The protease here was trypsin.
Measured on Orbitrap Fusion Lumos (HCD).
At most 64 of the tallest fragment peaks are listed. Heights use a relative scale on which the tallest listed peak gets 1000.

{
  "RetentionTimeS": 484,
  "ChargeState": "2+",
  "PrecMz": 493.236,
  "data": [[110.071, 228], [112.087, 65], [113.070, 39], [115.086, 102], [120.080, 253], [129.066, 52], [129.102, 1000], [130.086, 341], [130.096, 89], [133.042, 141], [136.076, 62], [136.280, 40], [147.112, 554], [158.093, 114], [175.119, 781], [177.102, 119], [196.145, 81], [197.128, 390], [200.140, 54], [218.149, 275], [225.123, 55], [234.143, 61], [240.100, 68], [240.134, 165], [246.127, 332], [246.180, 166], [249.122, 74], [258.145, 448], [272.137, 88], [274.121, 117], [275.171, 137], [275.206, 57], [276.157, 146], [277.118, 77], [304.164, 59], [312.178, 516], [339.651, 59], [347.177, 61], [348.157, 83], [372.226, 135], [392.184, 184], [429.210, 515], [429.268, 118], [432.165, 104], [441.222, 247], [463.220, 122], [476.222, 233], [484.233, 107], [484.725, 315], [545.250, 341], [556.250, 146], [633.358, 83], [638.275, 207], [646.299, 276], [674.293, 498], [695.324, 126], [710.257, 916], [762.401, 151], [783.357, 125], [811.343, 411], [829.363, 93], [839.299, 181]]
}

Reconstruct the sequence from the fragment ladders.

A neutral mass of 984.457 Da follows from the precursor at m/z 493.236 with charge 2+.

y series | from C-terminus | start H2O + H+ (19.018):
y1 175.119: +156.101 = R
y2 312.178: +137.059 = H
y3 441.222: +129.044 = E
y4 556.250: +115.028 = D
Mass difference, last y ion to MH+: 429.21 = residues not identified by this step

The b-ion series, read from the N-terminus, with a start of 1.007 (one proton):
b2 274.121: +273.114 = a gap that fits C(+57.02) + L/I, or S + W (order open)
b4 545.250: +271.129 = a gap that fits D + R (order open)
b5 674.293: +129.043 = E
b6 811.343: +137.050 = H
From the final b ion to the whole peptide (MH+ minus water): 156.11 = R

Across the two ladders, b 274.121 to the complement of y 556.250: 156.10 = R

Sequence with mass gaps: <273.114>RDEHR.

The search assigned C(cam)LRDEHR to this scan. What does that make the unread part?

Gap 273.114 -> C(cam)L (273.115)
Calculated mass 984.456 Da; observed 984.457 Da.

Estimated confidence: 95%
Labelled peaks: {"y1": 175.119, "y2": 312.178, "y3": 441.222, "y4": 556.250, "b2": 274.121, "b4": 545.250, "b5": 674.293, "b6": 811.343, "y1-NH3": 158.093, "y5-NH3": 695.324, "a1": 133.042, "a2": 246.127, "a5": 646.299, "a6": 783.357, "parent-H2O(2+)": 484.233, "parent-NH3(2+)": 484.725, "imm H": 110.071, "imm R-NH3": 112.087}